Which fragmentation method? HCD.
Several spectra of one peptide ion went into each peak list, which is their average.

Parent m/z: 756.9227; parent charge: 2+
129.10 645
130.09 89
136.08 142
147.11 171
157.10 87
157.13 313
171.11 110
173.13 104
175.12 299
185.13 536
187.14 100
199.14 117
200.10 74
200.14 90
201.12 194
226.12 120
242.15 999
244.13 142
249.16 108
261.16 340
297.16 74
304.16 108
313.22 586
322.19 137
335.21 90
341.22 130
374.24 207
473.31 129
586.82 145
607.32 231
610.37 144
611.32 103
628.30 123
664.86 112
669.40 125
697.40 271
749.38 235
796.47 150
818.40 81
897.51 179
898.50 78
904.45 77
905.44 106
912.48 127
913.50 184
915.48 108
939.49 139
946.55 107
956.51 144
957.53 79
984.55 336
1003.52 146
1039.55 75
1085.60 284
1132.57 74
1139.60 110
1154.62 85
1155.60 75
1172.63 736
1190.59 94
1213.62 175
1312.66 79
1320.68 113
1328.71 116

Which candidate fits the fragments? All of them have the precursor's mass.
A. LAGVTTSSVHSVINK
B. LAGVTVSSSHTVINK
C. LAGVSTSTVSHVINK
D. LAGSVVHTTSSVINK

(C)
Tally of matched b and y ions: 14 for A, 13 for B, 18 for C and 10 for D.

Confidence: 99%
Fragment ions:
y1-18	129.10
y1-17	130.09
y1	147.11
GV internal	157.10
a2	157.13
TV-28 internal	173.13
b2	185.13
TV internal	201.12
b3	242.15
y2-17	244.13
y2	261.16
a4	313.22
b4	341.22
y3	374.24
y4	473.31
y11^2	586.82
y5	610.37
y13^2	664.86
y6	697.40
y7	796.47
y8	897.51
y8 13C	898.50
y9	984.55
y10	1085.60
b12	1139.60
y11-18	1154.62
y11-17	1155.60
y11	1172.63
y13	1328.71